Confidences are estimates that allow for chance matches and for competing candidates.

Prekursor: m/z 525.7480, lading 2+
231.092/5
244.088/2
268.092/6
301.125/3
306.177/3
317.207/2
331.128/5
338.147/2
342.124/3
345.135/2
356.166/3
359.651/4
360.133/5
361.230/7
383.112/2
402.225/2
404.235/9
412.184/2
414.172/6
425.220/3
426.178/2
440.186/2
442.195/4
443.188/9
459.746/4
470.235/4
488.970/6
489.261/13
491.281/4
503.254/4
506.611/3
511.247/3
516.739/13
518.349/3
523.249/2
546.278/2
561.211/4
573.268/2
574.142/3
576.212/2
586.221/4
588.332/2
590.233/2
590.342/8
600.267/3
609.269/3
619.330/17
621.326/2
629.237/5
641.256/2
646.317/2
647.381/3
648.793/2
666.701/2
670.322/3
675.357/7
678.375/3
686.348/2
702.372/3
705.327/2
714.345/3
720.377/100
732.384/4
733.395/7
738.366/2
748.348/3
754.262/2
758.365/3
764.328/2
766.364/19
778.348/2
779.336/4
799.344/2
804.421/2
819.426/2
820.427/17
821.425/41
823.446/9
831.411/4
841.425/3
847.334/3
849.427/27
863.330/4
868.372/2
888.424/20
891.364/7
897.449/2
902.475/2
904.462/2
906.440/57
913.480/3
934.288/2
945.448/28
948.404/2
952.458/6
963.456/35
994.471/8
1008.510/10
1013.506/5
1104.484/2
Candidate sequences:
#1 SGGETEETLK | 99%
Chemical formula: C42H71N11O20 | Monoisotopic mass: 1049.4877 Da | Precursor neutral mass: 1049.481 Da | Specificity: one end was not made by the enzyme | Order not shown by the fragments: E7-K10
Peak annotations: 619.330 [y5], 720.377 [y6], 849.427 [y7], 425.220 [y7^2+], 906.440 [y8], 963.456 [y9], 331.128 [b4], 561.211 [b6], 702.372 [y6-H2O], 831.411 [y7-H2O], 888.424 [y8-H2O], 945.448 [y9-H2O], 516.739 [prec-H2O^2+]

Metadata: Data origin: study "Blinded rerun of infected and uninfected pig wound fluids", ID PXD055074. Sample: Sus scrofa domesticus. Sample details: material: wound fluid from dressing; time: 24 hours post infection (day 1); extract: endogenous peptides (30 kDa filtrate). Proteins were subjected to digestion with trypsin. Mass spectrometer used: timsTOF HT.